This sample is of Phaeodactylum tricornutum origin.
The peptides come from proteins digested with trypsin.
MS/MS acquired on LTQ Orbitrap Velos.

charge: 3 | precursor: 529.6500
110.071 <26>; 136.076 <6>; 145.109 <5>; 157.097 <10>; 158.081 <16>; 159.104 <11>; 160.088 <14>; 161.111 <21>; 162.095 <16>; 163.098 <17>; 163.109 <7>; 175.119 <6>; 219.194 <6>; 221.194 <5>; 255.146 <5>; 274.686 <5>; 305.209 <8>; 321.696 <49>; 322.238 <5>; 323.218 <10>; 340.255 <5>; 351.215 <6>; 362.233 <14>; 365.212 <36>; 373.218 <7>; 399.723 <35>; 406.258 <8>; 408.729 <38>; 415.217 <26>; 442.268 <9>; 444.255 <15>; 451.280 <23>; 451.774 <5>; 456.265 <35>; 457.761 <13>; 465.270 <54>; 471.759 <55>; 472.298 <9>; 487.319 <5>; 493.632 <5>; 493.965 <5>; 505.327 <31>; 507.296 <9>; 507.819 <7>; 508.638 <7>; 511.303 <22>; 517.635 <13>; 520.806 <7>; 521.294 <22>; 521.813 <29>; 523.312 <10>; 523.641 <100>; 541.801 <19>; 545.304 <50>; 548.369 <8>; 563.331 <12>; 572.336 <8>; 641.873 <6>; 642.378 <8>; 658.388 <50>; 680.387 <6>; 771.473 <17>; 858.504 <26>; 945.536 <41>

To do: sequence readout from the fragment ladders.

From precursor m/z 529.6500 and charge 3+, the neutral mass comes to 1585.928 Da.

Stepping through the y ions from the C-terminus, beginning from water plus a proton (19.018):
y1 175.119: +156.101 = R
y3 373.218: +198.099 = possibly P + T
y4 444.255: +71.037 = A
y5 545.304: +101.049 = T
y6 658.388: +113.084 = L/I
y7 771.473: +113.085 = L/I
y8 858.504: +87.031 = S
y9 945.536: +87.032 = S
From the last y ion to the intact peptide (MH+): 641.40 = residues left unassigned

Starting from a proton (1.007), the b series reads from the N-terminus:
b1 406.258: +405.251 = T with the terminal +304.21
b2 505.327: +99.069 = V

Between the cleavages of b 505.327 and y 945.536, by the precursor mass: 137.08 = H

That gives [+304.2054]-TVHSSLLTA<gap 198.099>R; these steps do not settle the rest. L stands for leucine or isoleucine, which have the same mass.

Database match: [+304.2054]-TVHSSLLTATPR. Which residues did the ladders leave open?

198.099 = TP (calculated 198.100)
Calculated mass 1585.909 Da; observed 1585.928 Da.

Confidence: 90%
Labelled peaks:
Imm-H	110.071
y1	175.119
y2-NH3	255.146
b3^2+	321.696
b4^2+	365.212
y3	373.218
b5-H2O^2+	399.723
b1	406.258
b5^2+	408.729
y4	444.255
b6-H2O^2+	456.265
b6^2+	465.270
b2-H2O	487.319
b2	505.327
b7^2+	521.813
prec-H2O^3+	523.641
y10^2+	541.801
y5	545.304
b8-H2O^2+	563.331
b8^2+	572.336
y6	658.388
y7	771.473
y8	858.504
y9	945.536